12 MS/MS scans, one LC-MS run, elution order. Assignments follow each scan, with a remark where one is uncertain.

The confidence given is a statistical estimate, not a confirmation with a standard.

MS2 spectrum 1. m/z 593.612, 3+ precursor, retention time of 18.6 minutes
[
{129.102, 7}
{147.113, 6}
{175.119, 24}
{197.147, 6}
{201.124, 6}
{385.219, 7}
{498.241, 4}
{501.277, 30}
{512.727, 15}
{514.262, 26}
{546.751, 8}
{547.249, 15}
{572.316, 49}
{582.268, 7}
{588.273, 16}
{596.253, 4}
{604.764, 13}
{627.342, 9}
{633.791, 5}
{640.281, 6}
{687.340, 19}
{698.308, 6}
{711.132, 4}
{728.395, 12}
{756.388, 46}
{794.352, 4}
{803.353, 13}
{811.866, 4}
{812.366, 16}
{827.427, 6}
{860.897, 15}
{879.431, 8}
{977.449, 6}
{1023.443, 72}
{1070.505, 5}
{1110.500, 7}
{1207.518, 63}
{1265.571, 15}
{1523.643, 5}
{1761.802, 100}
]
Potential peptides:
1) RVEELEAQDDAPAASR + a sodium ion in place of a proton (+21.982 Da) (site open) - 0.90
Assignments:
[
{129.102, 7} = ?
{147.113, 6} = ?
{175.119, 24} = y1
{197.147, 6} = ?
{201.124, 6} = ?
{385.219, 7} = b3
{498.241, 4} = ?
{501.277, 30} = y5
{512.727, 15} = ?
{514.262, 26} = b4
{546.751, 8} = b9++
{547.249, 15} = ?
{572.316, 49} = y6
{582.268, 7} = ?
{588.273, 16} = ?
{596.253, 4} = ?
{604.764, 13} = ?
{627.342, 9} = b5
{633.791, 5} = ?
{640.281, 6} = ?
{687.340, 19} = y7
{698.308, 6} = ?
{711.132, 4} = ?
{728.395, 12} = a6
{756.388, 46} = b6
{794.352, 4} = b15-NH3++
{803.353, 13} = y15-NH3++
{811.866, 4} = y15++
{812.366, 16} = ?
{827.427, 6} = b7
{860.897, 15} = ?
{879.431, 8} = ?
{977.449, 6} = ?
{1023.443, 72} = y10
{1070.505, 5} = ?
{1110.500, 7} = ?
{1207.518, 63} = b10
{1265.571, 15} = y12
{1523.643, 5} = y14
{1761.802, 100} = ?
]

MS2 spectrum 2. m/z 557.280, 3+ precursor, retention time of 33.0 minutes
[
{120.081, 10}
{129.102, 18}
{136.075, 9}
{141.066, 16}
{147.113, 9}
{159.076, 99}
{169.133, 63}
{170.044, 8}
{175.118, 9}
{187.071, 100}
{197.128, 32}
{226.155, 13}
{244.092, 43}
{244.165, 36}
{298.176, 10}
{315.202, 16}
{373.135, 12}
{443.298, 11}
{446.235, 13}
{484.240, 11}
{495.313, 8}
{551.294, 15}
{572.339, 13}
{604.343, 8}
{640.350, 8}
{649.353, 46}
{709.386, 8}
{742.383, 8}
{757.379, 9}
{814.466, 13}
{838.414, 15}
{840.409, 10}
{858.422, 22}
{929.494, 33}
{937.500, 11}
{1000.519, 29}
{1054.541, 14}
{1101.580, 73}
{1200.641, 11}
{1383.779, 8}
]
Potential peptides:
1) DAGEPVTADEIEKAPK - 0.99
Chemical formula: C71H116N18O28 | Explained intensity: 80% | Termini: one end was not made by the enzyme
Assignments:
[
{120.081, 10} = ?
{129.102, 18} = y1-H2O
{136.075, 9} = ?
{141.066, 16} = ?
{147.113, 9} = y1
{159.076, 99} = a2
{169.133, 63} = int(PV-CO)
{170.044, 8} = ?
{175.118, 9} = ?
{187.071, 100} = b2
{197.128, 32} = int(PV)
{226.155, 13} = y2-H2O
{244.092, 43} = b3
{244.165, 36} = y2
{298.176, 10} = y3-NH3
{315.202, 16} = y3
{373.135, 12} = b4
{443.298, 11} = y4
{446.235, 13} = ?
{484.240, 11} = int(PVTAD)
{495.313, 8} = ?
{551.294, 15} = y10++
{572.339, 13} = y5
{604.343, 8} = ?
{640.350, 8} = y12-H2O++
{649.353, 46} = y12++
{709.386, 8} = ?
{742.383, 8} = y14++
{757.379, 9} = ?
{814.466, 13} = y7
{838.414, 15} = ?
{840.409, 10} = ?
{858.422, 22} = ?
{929.494, 33} = y8
{937.500, 11} = ?
{1000.519, 29} = y9
{1054.541, 14} = ?
{1101.580, 73} = y10
{1200.641, 11} = y11
{1383.779, 8} = ?
]

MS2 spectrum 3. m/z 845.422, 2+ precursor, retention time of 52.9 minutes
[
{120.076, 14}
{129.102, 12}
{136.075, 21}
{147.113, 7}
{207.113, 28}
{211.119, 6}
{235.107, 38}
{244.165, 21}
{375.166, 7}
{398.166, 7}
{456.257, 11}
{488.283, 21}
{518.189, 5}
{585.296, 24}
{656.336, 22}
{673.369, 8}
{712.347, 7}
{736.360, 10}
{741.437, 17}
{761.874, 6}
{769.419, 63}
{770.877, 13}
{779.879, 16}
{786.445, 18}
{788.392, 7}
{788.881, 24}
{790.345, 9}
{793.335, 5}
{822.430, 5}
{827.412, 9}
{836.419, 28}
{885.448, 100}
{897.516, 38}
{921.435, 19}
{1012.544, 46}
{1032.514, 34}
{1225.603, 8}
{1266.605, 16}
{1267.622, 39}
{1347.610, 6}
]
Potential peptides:
1) ARVEEALKDFN[-17.0265]ASGSL - 0.35
Assignments:
[
{120.076, 14} = ?
{129.102, 12} = ?
{136.075, 21} = ?
{147.113, 7} = ?
{207.113, 28} = ?
{211.119, 6} = b2-NH3
{235.107, 38} = ?
{244.165, 21} = ?
{375.166, 7} = ?
{398.166, 7} = ?
{456.257, 11} = b4
{488.283, 21} = ?
{518.189, 5} = ?
{585.296, 24} = b5
{656.336, 22} = b6
{673.369, 8} = ?
{712.347, 7} = ?
{736.360, 10} = b14++
{741.437, 17} = ?
{761.874, 6} = ?
{769.419, 63} = b7
{770.877, 13} = b15-H2O++
{779.879, 16} = b15++
{786.445, 18} = ?
{788.392, 7} = ?
{788.881, 24} = ?
{790.345, 9} = ?
{793.335, 5} = y8
{822.430, 5} = ?
{827.412, 9} = ?
{836.419, 28} = precursor-H2O++
{885.448, 100} = ?
{897.516, 38} = b8
{921.435, 19} = y9
{1012.544, 46} = b9
{1032.514, 34} = ?
{1225.603, 8} = ?
{1266.605, 16} = ?
{1267.622, 39} = ?
{1347.610, 6} = ?
]

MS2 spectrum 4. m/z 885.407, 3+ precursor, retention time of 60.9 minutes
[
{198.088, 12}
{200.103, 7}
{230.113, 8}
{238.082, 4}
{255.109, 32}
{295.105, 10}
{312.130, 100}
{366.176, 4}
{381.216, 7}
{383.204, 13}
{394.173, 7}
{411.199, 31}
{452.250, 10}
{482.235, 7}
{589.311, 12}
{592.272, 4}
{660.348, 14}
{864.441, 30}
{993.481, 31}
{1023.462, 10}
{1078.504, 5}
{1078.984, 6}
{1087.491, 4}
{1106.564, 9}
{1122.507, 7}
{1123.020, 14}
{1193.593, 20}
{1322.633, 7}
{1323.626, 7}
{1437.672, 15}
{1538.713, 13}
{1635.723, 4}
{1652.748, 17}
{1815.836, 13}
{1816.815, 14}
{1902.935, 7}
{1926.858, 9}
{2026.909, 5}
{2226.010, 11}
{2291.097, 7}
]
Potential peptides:
1) [+26.0157]-NGGGVAQTQYNTDESIEGFAHASFK - 0.90
Explained intensity: 86%
Assignments:
[
{198.088, 12} = b2
{200.103, 7} = int(AQ)
{230.113, 8} = int(QT)
{238.082, 4} = b3-NH3
{255.109, 32} = b3
{295.105, 10} = b4-NH3
{312.130, 100} = b4
{366.176, 4} = ?
{381.216, 7} = y3
{383.204, 13} = a5
{394.173, 7} = b5-NH3
{411.199, 31} = b5
{452.250, 10} = y4
{482.235, 7} = b6
{589.311, 12} = y5
{592.272, 4} = ?
{660.348, 14} = y6
{864.441, 30} = y8
{993.481, 31} = y9
{1023.462, 10} = ?
{1078.504, 5} = ?
{1078.984, 6} = ?
{1087.491, 4} = ?
{1106.564, 9} = y10
{1122.507, 7} = y20++
{1123.020, 14} = ?
{1193.593, 20} = y11
{1322.633, 7} = y12
{1323.626, 7} = y12 isotope
{1437.672, 15} = y13
{1538.713, 13} = y14
{1635.723, 4} = y15-NH3
{1652.748, 17} = y15
{1815.836, 13} = y16
{1816.815, 14} = ?
{1902.935, 7} = ?
{1926.858, 9} = y17-NH3
{2026.909, 5} = y18-H2O
{2226.010, 11} = y20-H2O
{2291.097, 7} = ?
]

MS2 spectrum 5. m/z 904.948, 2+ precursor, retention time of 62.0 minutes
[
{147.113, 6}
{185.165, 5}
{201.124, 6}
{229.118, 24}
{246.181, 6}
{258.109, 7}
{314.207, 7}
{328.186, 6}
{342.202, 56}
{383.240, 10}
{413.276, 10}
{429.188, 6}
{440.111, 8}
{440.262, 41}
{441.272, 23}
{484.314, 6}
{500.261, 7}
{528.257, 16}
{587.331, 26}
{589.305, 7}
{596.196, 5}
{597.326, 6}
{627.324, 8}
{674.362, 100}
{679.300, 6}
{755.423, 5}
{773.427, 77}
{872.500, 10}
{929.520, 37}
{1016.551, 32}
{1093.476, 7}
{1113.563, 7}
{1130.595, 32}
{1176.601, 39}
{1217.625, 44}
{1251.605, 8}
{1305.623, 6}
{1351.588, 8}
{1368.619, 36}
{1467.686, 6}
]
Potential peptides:
1) LDIVC[+47.9847]SNSGVVSFGHVK - 0.90
Chemical formula: C77H125N21O27S | Explained intensity: 84%
Assignments:
[
{147.113, 6} = y1
{185.165, 5} = ?
{201.124, 6} = a2
{229.118, 24} = b2
{246.181, 6} = y2
{258.109, 7} = ?
{314.207, 7} = a3
{328.186, 6} = int(DIV)
{342.202, 56} = b3
{383.240, 10} = y3
{413.276, 10} = a4
{429.188, 6} = int(SFGH)
{440.111, 8} = int(C[+47.9847]SNS)
{440.262, 41} = y4
{441.272, 23} = b4
{484.314, 6} = ?
{500.261, 7} = y10-NH3++
{528.257, 16} = ?
{587.331, 26} = y5
{589.305, 7} = ?
{596.196, 5} = ?
{597.326, 6} = ?
{627.324, 8} = ?
{674.362, 100} = y6
{679.300, 6} = b6
{755.423, 5} = y7-H2O
{773.427, 77} = y7
{872.500, 10} = y8
{929.520, 37} = y9
{1016.551, 32} = y10
{1093.476, 7} = ?
{1113.563, 7} = y11-NH3
{1130.595, 32} = y11
{1176.601, 39} = ?
{1217.625, 44} = y12
{1251.605, 8} = ?
{1305.623, 6} = ?
{1351.588, 8} = y13-NH3
{1368.619, 36} = y13
{1467.686, 6} = y14
]

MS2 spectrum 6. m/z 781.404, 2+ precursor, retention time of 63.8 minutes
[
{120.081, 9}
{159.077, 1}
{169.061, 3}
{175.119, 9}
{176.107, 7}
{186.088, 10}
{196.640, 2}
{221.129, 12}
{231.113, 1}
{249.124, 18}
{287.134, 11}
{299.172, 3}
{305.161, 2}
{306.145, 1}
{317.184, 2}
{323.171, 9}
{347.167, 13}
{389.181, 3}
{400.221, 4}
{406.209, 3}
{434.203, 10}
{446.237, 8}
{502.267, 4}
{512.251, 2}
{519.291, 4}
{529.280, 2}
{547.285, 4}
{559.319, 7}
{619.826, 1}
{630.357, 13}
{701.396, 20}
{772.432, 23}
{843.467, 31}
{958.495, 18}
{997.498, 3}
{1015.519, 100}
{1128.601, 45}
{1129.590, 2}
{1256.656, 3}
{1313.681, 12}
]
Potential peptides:
1) FTGQLGN[+0.9840]AAAALVGDR - 0.99
Chemical formula: C67H108N20O23 | Explained intensity: 92%
Assignments:
[
{120.081, 9} = imm F
{159.077, 1} = int(TG)
{169.061, 3} = ?
{175.119, 9} = y1
{176.107, 7} = ?
{186.088, 10} = int(GQ)
{196.640, 2} = ?
{221.129, 12} = a2
{231.113, 1} = b2-H2O
{249.124, 18} = b2
{287.134, 11} = int(TGQ)
{299.172, 3} = int(GQL)
{305.161, 2} = ?
{306.145, 1} = b3
{317.184, 2} = ?
{323.171, 9} = ?
{347.167, 13} = y3
{389.181, 3} = ?
{400.221, 4} = int(TGQL)
{406.209, 3} = a4
{434.203, 10} = b4
{446.237, 8} = y4
{502.267, 4} = ?
{512.251, 2} = ?
{519.291, 4} = a5
{529.280, 2} = b5-H2O
{547.285, 4} = b5
{559.319, 7} = y5
{619.826, 1} = y13-H2O++
{630.357, 13} = y6
{701.396, 20} = y7
{772.432, 23} = y8
{843.467, 31} = y9
{958.495, 18} = y10
{997.498, 3} = y11-H2O
{1015.519, 100} = y11
{1128.601, 45} = y12
{1129.590, 2} = ?
{1256.656, 3} = y13
{1313.681, 12} = y14
]

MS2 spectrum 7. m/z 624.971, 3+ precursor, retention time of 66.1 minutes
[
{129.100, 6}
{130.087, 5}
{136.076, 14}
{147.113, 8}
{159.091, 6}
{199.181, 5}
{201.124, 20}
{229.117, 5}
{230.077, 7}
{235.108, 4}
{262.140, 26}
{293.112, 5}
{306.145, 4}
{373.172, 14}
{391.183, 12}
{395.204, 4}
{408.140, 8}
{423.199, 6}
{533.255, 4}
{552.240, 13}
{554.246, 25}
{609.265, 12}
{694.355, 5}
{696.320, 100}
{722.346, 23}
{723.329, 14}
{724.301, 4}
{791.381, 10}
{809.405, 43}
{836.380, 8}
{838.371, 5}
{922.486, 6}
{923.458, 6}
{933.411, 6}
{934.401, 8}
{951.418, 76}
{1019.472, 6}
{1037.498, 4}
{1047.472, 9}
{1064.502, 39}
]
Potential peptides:
1) DLGHEGLNN[+0.9840]LLAAYEDK - 0.70
2) DLGHEGLN[+0.9840]NLLAAYEDK - 0.30
The peaks do not settle the modification site.
Assignments for the leading candidate:
[
{129.100, 6} = ?
{130.087, 5} = y1-NH3
{136.076, 14} = imm Y
{147.113, 8} = y1
{159.091, 6} = ?
{199.181, 5} = ?
{201.124, 20} = a2
{229.117, 5} = b2
{230.077, 7} = int(NN[+0.9840])
{235.108, 4} = int(AY)
{262.140, 26} = y2
{293.112, 5} = int(YE)
{306.145, 4} = int(AAY)
{373.172, 14} = y3-H2O
{391.183, 12} = y3
{395.204, 4} = a4
{408.140, 8} = int(YED)
{423.199, 6} = b4
{533.255, 4} = ?
{552.240, 13} = b5
{554.246, 25} = y4
{609.265, 12} = b6
{694.355, 5} = a7
{696.320, 100} = y6
{722.346, 23} = b7
{723.329, 14} = ?
{724.301, 4} = ?
{791.381, 10} = ?
{809.405, 43} = y7
{836.380, 8} = ?
{838.371, 5} = ?
{922.486, 6} = y8
{923.458, 6} = ?
{933.411, 6} = b9-H2O
{934.401, 8} = ?
{951.418, 76} = b9
{1019.472, 6} = ?
{1037.498, 4} = ?
{1047.472, 9} = b10-NH3
{1064.502, 39} = b10
]

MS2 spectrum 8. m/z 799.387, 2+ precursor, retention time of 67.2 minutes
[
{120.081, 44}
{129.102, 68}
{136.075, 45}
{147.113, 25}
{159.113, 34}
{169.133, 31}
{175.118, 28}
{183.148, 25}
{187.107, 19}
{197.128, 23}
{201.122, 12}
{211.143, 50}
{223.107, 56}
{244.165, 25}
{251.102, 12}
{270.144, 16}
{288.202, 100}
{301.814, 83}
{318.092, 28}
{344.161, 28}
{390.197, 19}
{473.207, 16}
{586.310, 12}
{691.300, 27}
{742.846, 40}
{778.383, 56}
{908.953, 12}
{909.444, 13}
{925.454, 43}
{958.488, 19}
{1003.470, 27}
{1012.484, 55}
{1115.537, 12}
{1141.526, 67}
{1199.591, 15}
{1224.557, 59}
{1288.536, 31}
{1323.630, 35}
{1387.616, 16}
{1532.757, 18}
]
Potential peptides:
1) LPVM[+15.9949]ESFGFNGDLR - 0.99
Chemical formula: C71H108N18O22S | Explained intensity: 48% | Termini: one end was not made by the enzyme
Assignments:
[
{120.081, 44} = imm F
{129.102, 68} = ?
{136.075, 45} = ?
{147.113, 25} = ?
{159.113, 34} = ?
{169.133, 31} = ?
{175.118, 28} = y1
{183.148, 25} = a2
{187.107, 19} = ?
{197.128, 23} = ?
{201.122, 12} = ?
{211.143, 50} = b2
{223.107, 56} = ?
{244.165, 25} = ?
{251.102, 12} = ?
{270.144, 16} = ?
{288.202, 100} = y2
{301.814, 83} = ?
{318.092, 28} = ?
{344.161, 28} = int(PVM[+15.9949])
{390.197, 19} = ?
{473.207, 16} = int(PVM[+15.9949]E)
{586.310, 12} = ?
{691.300, 27} = ?
{742.846, 40} = y13++
{778.383, 56} = y7
{908.953, 12} = ?
{909.444, 13} = ?
{925.454, 43} = y8
{958.488, 19} = ?
{1003.470, 27} = ?
{1012.484, 55} = y9
{1115.537, 12} = ?
{1141.526, 67} = y10
{1199.591, 15} = ?
{1224.557, 59} = y11-CH4SO
{1288.536, 31} = ?
{1323.630, 35} = y12-CH4SO
{1387.616, 16} = ?
{1532.757, 18} = ?
]

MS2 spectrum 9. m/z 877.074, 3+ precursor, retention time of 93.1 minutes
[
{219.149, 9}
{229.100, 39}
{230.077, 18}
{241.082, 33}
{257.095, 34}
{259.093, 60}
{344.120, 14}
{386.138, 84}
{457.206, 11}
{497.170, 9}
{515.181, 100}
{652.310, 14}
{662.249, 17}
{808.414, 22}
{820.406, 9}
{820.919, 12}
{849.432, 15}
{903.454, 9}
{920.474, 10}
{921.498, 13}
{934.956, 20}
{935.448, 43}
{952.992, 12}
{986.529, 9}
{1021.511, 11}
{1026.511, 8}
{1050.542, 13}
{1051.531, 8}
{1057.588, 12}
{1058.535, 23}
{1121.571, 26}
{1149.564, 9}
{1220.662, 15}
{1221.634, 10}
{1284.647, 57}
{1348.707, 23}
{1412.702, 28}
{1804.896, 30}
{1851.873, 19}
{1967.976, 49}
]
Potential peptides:
1) C[+39.9949]LEEFVNDNIQYAEIRPNFM[+15.9949]K - 0.70
Assignments:
[
{219.149, 9} = ?
{229.100, 39} = a2
{230.077, 18} = int(ND)
{241.082, 33} = int(EE-H2O)
{257.095, 34} = b2
{259.093, 60} = int(EE)
{344.120, 14} = int(NDN)
{386.138, 84} = b3
{457.206, 11} = int(NDNI)
{497.170, 9} = b4-H2O
{515.181, 100} = b4
{652.310, 14} = y5
{662.249, 17} = b5
{808.414, 22} = y6
{820.406, 9} = ?
{820.919, 12} = ?
{849.432, 15} = ?
{903.454, 9} = ?
{920.474, 10} = ?
{921.498, 13} = y7
{934.956, 20} = y15++
{935.448, 43} = ?
{952.992, 12} = ?
{986.529, 9} = ?
{1021.511, 11} = ?
{1026.511, 8} = ?
{1050.542, 13} = y8
{1051.531, 8} = ?
{1057.588, 12} = ?
{1058.535, 23} = ?
{1121.571, 26} = y9
{1149.564, 9} = ?
{1220.662, 15} = ?
{1221.634, 10} = ?
{1284.647, 57} = y10
{1348.707, 23} = y11-CH4SO
{1412.702, 28} = y11
{1804.896, 30} = y15-CH4SO
{1851.873, 19} = y15-NH3
{1967.976, 49} = y16
]

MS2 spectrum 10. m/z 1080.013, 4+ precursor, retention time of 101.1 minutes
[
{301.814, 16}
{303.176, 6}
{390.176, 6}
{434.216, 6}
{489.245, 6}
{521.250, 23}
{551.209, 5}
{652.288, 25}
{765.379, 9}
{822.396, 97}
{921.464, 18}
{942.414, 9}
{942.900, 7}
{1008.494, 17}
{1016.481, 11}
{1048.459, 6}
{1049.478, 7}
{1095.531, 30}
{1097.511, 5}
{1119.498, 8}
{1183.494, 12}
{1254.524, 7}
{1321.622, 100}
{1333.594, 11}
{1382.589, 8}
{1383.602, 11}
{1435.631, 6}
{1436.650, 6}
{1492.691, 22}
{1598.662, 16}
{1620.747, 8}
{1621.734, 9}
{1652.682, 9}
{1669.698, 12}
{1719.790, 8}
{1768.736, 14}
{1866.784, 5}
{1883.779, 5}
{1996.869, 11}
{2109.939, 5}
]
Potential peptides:
1) NGDYTPTRYDAQTDAVN[+0.9840]IIFQNVVQGNPESSVGLMSMAGR - 0.35
Assignments:
[
{301.814, 16} = ?
{303.176, 6} = y3
{390.176, 6} = int(FQN)
{434.216, 6} = y4
{489.245, 6} = int(FQNV)
{521.250, 23} = y5
{551.209, 5} = b5
{652.288, 25} = y6
{765.379, 9} = y7
{822.396, 97} = y8
{921.464, 18} = y9
{942.414, 9} = b17++
{942.900, 7} = ?
{1008.494, 17} = y10
{1016.481, 11} = ?
{1048.459, 6} = ?
{1049.478, 7} = ?
{1095.531, 30} = y11
{1097.511, 5} = ?
{1119.498, 8} = ?
{1183.494, 12} = b10
{1254.524, 7} = b11
{1321.622, 100} = y13
{1333.594, 11} = ?
{1382.589, 8} = b12
{1383.602, 11} = b12 isotope
{1435.631, 6} = ?
{1436.650, 6} = ?
{1492.691, 22} = y15
{1598.662, 16} = b14
{1620.747, 8} = y16
{1621.734, 9} = ?
{1652.682, 9} = b15-NH3
{1669.698, 12} = b15
{1719.790, 8} = y17
{1768.736, 14} = ?
{1866.784, 5} = b17-NH3
{1883.779, 5} = b17
{1996.869, 11} = b18
{2109.939, 5} = b19
]

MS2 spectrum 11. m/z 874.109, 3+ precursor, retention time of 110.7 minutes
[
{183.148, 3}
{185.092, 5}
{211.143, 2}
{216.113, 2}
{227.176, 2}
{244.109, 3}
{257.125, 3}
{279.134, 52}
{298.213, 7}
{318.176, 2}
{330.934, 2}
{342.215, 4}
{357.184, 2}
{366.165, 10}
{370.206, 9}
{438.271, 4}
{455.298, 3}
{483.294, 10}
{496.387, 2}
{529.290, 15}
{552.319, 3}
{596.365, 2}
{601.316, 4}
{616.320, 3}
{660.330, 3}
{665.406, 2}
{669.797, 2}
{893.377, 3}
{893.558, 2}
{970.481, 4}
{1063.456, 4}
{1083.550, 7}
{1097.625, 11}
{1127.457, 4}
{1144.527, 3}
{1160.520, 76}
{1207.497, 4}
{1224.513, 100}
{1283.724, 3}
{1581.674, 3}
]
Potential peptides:
1) LGGAAILSPIFGWLPSM[+15.9949]M[+31.9898]NSPAWR - 0.40
Assignments:
[
{183.148, 3} = int(PI-CO)
{185.092, 5} = int(SP)
{211.143, 2} = int(PI)
{216.113, 2} = int(GW-CO)
{227.176, 2} = int(IL)
{244.109, 3} = int(GW)
{257.125, 3} = int(GGAA)
{279.134, 52} = ?
{298.213, 7} = int(AIL)
{318.176, 2} = ?
{330.934, 2} = ?
{342.215, 4} = a5
{357.184, 2} = ?
{366.165, 10} = ?
{370.206, 9} = b5
{438.271, 4} = ?
{455.298, 3} = a6
{483.294, 10} = b6
{496.387, 2} = ?
{529.290, 15} = y4
{552.319, 3} = ?
{596.365, 2} = b7
{601.316, 4} = int(PIFGW)
{616.320, 3} = y5
{660.330, 3} = ?
{665.406, 2} = b8-H2O
{669.797, 2} = ?
{893.377, 3} = y7
{893.558, 2} = b10
{970.481, 4} = ?
{1063.456, 4} = y9-CH4SO
{1083.550, 7} = ?
{1097.625, 11} = b12
{1127.457, 4} = y9
{1144.527, 3} = ?
{1160.520, 76} = y10-CH4SO
{1207.497, 4} = y10-NH3
{1224.513, 100} = y10
{1283.724, 3} = b13
{1581.674, 3} = ?
]

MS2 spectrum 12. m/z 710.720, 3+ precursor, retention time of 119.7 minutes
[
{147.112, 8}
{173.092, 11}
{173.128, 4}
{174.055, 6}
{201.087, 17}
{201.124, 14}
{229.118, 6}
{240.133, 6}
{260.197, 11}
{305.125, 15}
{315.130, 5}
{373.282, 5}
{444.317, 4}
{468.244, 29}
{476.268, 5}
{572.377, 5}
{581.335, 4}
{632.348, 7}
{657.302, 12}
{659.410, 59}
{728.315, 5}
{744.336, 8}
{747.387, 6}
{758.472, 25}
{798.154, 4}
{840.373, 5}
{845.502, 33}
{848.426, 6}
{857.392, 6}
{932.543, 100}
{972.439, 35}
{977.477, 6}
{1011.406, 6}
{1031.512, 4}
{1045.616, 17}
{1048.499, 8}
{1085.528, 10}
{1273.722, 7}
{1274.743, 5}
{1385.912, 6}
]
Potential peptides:
1) AENW[+3.9949]PAAIDILSSVSQALLK - 0.85
Chemical formula: C95H156N24O31 | Explained intensity: 82%
Assignments:
[
{147.112, 8} = y1
{173.092, 11} = a2
{173.128, 4} = int(LS-CO)
{174.055, 6} = ?
{201.087, 17} = b2
{201.124, 14} = int(LS)
{229.118, 6} = int(ID)
{240.133, 6} = int(PAA)
{260.197, 11} = y2
{305.125, 15} = int(NW[+3.9949])
{315.130, 5} = b3
{373.282, 5} = y3
{444.317, 4} = y4
{468.244, 29} = int(PAAID)
{476.268, 5} = ?
{572.377, 5} = y5
{581.335, 4} = ?
{632.348, 7} = ?
{657.302, 12} = ?
{659.410, 59} = y6
{728.315, 5} = ?
{744.336, 8} = b7
{747.387, 6} = ?
{758.472, 25} = y7
{798.154, 4} = ?
{840.373, 5} = b8-NH3
{845.502, 33} = y8
{848.426, 6} = ?
{857.392, 6} = ?
{932.543, 100} = y9
{972.439, 35} = b9
{977.477, 6} = ?
{1011.406, 6} = ?
{1031.512, 4} = ?
{1045.616, 17} = y10
{1048.499, 8} = ?
{1085.528, 10} = b10
{1273.722, 7} = y12
{1274.743, 5} = ?
{1385.912, 6} = ?
]

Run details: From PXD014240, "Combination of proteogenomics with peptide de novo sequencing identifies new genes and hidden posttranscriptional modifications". The biological source of the sample is Sordaria macrospora. Sample details: strain: R19027 (wild type); genotype: wild type; genome: PRJNA391581; material: mycelium; time: 7 days; medium: BMM liquid medium; method: trypsin digestion, pH 8. Protein cleavage by trypsin.